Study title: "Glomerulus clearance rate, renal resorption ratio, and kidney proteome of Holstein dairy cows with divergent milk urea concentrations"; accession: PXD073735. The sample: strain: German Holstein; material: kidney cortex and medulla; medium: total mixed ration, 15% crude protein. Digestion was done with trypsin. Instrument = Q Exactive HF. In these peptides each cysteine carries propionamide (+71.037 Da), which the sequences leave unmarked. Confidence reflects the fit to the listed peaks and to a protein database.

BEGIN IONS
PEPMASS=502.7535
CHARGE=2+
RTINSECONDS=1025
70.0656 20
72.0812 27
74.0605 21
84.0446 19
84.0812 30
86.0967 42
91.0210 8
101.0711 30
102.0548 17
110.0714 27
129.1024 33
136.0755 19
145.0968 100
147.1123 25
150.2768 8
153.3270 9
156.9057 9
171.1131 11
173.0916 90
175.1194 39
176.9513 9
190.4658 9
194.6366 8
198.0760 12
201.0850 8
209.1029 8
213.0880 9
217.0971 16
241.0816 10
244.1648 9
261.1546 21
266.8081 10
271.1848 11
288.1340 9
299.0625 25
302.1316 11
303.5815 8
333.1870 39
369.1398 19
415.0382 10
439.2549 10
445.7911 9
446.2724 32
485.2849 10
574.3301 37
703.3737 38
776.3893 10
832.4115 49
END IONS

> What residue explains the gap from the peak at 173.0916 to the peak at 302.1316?
The observed gap, 129.0400, agrees with the residue mass of glutamate (E), 129.0426.

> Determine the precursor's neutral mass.
The expression (m/z − 1.00728) × 2 evaluates to 1003.492 Da.

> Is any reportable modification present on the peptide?
No modifications to list.

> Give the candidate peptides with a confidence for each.
TAEEQLSAR - firm

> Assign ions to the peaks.
74.0605 → a1
84.0446 → imm(E-H2O)
86.0967 → imm(L/I)
101.0711 → imm(Q)
102.0548 → imm(E)
145.0968 → a2
173.0916 → b2
175.1194 → y1
201.0850 → int AE
302.1316 → b3
333.1870 → y3
446.2724 → y4
574.3301 → y5
703.3737 → y6
832.4115 → y7

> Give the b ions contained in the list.
b2 and b3.

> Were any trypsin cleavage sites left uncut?
Missed cleavages: none.

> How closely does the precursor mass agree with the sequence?
The m/z calculates to 502.7540, so the error is -1.0 ppm.

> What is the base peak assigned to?
The ion a2 accounts for m/z 145.0968: the first 2 residues (TA), charge 1+, minus CO.